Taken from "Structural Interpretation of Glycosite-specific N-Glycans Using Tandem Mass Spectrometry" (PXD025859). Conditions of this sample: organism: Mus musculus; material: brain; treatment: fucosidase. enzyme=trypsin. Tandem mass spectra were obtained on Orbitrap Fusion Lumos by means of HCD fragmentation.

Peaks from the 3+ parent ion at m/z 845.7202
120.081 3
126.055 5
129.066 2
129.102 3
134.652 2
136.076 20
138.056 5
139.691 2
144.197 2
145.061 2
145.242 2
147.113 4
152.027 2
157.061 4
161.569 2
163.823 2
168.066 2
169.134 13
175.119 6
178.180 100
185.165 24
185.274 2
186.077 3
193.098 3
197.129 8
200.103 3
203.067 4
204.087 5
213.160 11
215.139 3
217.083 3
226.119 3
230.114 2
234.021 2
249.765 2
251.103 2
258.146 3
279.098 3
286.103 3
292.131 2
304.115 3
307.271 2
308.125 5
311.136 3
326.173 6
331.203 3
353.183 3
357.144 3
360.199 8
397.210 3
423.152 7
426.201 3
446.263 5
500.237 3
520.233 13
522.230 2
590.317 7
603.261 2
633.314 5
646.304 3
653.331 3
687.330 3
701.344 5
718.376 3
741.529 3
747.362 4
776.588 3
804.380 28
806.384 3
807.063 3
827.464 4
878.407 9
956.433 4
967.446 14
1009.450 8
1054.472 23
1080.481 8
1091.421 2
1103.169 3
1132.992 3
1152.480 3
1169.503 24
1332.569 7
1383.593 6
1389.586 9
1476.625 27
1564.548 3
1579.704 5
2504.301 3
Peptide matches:
* SDTPVEAQQPVSSEAMC[Carbamidomethyl]QGSGLEK - 90%
Elemental formula: C102H167N29O42S2; Calculated monoisotopic mass: 2534.1265 Da; Mass error: +4.8 ppm; Organism: Mus musculus; Precursor neutral mass: 2534.139 Da
Annotation: [(129.102, "y1-H2O+"), (147.113, "y1+"), (203.067, "b2+"), (258.146, "y2-H2O+"), (286.103, "b3-H2O+"), (304.115, "b3+"), (446.263, "y4+"), (500.237, "b5+"), (590.317, "y6+"), (701.344, "y7-NH3+"), (718.376, "y7+"), (878.407, "y8+"), (956.433, "b9+"), (1009.450, "y9+"), (1080.481, "y10+"), (1383.593, "y13+"), (1579.704, "y15+")]
Likely also present: LVSGYDSYGNIC[Carbamidomethyl]GQR/2 at m/z 844.89, with y1+ 175.119, b2+ 213.160, y3+ 360.199, y4+ 520.233, y5+ 633.314, y6+ 747.362, y7+ 804.380, y8+ 967.446, y9+ 1054.472, y10+ 1169.503, y11+ 1332.569, y12+ 1389.586, y13+ 1476.625